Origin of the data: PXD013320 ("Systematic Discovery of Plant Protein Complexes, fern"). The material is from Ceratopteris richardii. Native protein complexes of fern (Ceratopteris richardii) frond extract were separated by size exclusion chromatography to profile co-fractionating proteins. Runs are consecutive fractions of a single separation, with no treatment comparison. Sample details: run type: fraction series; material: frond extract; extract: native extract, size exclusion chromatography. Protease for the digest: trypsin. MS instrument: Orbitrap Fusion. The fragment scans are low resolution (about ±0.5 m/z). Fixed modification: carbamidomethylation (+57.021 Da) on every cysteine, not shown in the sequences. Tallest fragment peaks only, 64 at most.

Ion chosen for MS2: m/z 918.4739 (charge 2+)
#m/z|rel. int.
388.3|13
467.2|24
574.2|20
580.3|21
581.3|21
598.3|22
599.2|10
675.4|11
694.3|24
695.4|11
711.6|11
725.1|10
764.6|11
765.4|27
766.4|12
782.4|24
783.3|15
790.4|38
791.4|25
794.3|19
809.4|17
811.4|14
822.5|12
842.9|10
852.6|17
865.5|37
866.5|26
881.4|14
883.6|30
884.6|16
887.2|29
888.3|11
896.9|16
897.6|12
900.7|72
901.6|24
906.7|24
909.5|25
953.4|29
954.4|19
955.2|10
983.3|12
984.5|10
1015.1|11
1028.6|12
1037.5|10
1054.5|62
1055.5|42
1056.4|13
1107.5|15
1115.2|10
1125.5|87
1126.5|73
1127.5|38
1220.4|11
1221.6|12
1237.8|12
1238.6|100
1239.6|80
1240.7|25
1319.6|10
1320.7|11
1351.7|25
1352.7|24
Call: EVANAILATYDTGELQK (99%)
Modified residues: none
Molecular formula: C80H130N20O29
Share of listed intensity explained: 68%
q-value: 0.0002
Neutral mass: 1834.933 Da
Peak assignments:
| m/z | ion |
|---|---|
| 1238.6 | y11 |
| 1125.5 | y10 |
| 1239.6 | y11 M+1 |
| 1126.5 | y10 M+1 |
| 1054.5 | y9 |
| 1055.5 | y9 M+1 |
| 790.4 | y7 |
| 865.5 | b9-H2O |
| 883.6 | b9 |
| 953.4 | y8 |
| 765.4 | b8-NH3 |
| 866.5 | b9-H2O M+1 |
| 1351.7 | y12 |
| 791.4 | y7 M+1 |
| 909.5 | parent-H2O^2+ |
| 694.3 | b7-NH3 |
| 782.4 | b8 |
| 1352.7 | y12 M+1 |
| 467.2 | b5-H2O |
| 598.3 | b6 |
| 580.3 | b6-H2O |
| 574.2 | y5 |
| 954.4 | y8 M+1 |
| 884.6 | b9 M+1 |
| 1107.5 | y10-H2O |
| 783.3 | b8 M+1 |
| 388.3 | y3 |
| 1221.6 | y11-NH3 |
| 1028.6 | b10-H2O |
| 766.4 | b8-NH3 M+1 |
| 695.4 | b7-NH3 M+1 |
| 675.4 | y6 |
| 711.6 | b7 |
| 1319.6 | b13 |
| 1037.5 | y9-NH3 |
| 599.2 | b6 M+1 |